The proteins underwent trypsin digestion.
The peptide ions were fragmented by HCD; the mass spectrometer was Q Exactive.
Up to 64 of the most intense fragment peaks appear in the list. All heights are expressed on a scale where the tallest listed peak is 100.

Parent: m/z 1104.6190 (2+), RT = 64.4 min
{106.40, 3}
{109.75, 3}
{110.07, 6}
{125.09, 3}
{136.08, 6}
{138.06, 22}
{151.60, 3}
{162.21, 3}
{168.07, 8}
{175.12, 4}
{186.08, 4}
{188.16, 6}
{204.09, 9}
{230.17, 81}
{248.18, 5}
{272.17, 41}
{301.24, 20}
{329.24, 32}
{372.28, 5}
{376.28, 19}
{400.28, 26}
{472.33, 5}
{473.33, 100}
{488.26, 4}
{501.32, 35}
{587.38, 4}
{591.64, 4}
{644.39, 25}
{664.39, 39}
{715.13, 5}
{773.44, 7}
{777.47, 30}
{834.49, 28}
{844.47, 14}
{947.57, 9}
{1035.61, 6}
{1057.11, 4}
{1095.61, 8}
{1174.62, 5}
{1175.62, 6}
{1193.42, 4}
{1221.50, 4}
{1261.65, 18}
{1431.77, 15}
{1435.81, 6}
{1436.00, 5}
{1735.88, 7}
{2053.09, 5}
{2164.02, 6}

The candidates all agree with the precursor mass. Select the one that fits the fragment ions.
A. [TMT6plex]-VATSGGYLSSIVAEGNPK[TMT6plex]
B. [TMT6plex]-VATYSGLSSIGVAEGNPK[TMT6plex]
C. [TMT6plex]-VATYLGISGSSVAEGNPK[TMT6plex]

Candidate C.

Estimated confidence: 0.99
Peak identities: 376.28 y(1), 473.33 y(2), 587.38 y(3), 644.39 y(4), 773.44 y(5), 844.47 y(6), 1174.62 y(10), 1261.65 y(11), 1431.77 y(13), 329.24 b(1), 400.28 b(2), 501.32 b(3), 664.39 b(4), 777.47 b(5), 834.49 b(6), 947.57 b(7), 1435.81 b(13), 1735.88 b(16), 301.24 a(1), 372.28 a(2), 1095.61 p-H2O++, 136.08 Y immonium, 230.17 whole tag, 1175.62 y(10) M+1